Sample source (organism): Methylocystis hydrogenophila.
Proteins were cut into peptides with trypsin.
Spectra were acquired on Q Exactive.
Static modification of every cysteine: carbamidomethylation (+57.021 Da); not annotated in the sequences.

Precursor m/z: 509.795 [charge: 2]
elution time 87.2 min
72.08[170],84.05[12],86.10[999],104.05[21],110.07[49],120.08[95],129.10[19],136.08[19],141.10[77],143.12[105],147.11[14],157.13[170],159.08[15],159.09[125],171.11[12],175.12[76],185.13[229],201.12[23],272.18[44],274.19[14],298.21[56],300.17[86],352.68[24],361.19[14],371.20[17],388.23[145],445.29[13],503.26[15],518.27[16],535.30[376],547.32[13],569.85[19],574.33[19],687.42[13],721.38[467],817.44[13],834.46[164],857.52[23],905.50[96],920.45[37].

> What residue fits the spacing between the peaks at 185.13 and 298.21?
The spacing of 113.08 matches leucine or isoleucine (L/I), whose residue mass is 113.08.

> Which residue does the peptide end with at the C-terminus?
Arginine, R.

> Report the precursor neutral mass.
It comes to 1017.575 Da, via (m/z − 1.00728) × 2.

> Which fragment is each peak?
ion	m/z
y1	175.12
y2	274.19
y4	388.23
y5	535.30
y6	721.38
y6++	361.19
y7	834.46
y8	905.50
b2	185.13
b3	298.21
y4-NH3	371.20
y6-NH3++	352.68
y7-NH3	817.44
a2	157.13
internal IW-CO	272.18
internal IW	300.17
imm V	72.08
imm L/I	86.10
imm F	120.08
imm W	159.09

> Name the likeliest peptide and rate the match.
LAIWFGGVR
Posterior probability: 0.99
Also possible: none

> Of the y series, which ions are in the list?
y1, y2, y4, y5, y6, y7 and y8.

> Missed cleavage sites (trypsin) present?
No missed sites.

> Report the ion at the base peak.
You are looking at imm L/I at m/z 86.10, which corresponds to the immonium ion of leucine or isoleucine.

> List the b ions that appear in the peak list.
b2 and b3.